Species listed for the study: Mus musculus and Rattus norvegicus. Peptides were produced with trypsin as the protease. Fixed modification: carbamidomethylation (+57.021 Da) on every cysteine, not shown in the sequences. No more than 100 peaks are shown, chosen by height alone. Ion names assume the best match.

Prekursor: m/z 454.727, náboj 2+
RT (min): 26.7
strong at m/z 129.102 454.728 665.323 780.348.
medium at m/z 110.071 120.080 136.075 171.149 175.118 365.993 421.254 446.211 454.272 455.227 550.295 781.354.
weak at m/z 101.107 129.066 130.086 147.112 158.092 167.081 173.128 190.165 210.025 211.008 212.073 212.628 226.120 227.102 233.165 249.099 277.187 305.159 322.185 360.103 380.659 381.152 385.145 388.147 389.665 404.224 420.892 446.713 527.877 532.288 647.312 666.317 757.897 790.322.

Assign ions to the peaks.
175.118	y1 +R
322.185	y2 +F
421.254	y3 +V
550.295	y4 +E
665.323	y5 +D
780.348	y6 +D
158.092	y1-NH3
305.159	y2-NH3
404.224	y3-NH3
532.288	y4-H2O
647.312	y5-H2O
226.120	b2-H2O
227.102	b2-NH3
101.107	a1
446.211	precursor-NH3++
454.728	precursor++
360.103	internal-DDE
120.080	imm(F)
446.713	precursor-NH3++ M+1
455.227	precursor++ M+1
666.317	y5 M+1
781.354	y6 M+1

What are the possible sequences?
1) KDDEVFR (prob. 99%)

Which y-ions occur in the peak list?
y1, y2, y3, y4, y5 and y6.

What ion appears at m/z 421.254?
The signal at m/z 421.254 is annotated y3: the last 3 residues (VFR), charge 1+.

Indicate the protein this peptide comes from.
Glutamate receptor ionotropic, delta-2 (Grid2, Q61625, Mus musculus), residues 39 to 45 (other genes whose proteins hold it: 1).

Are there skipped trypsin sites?
No cut occurred after K1, so the count is 1.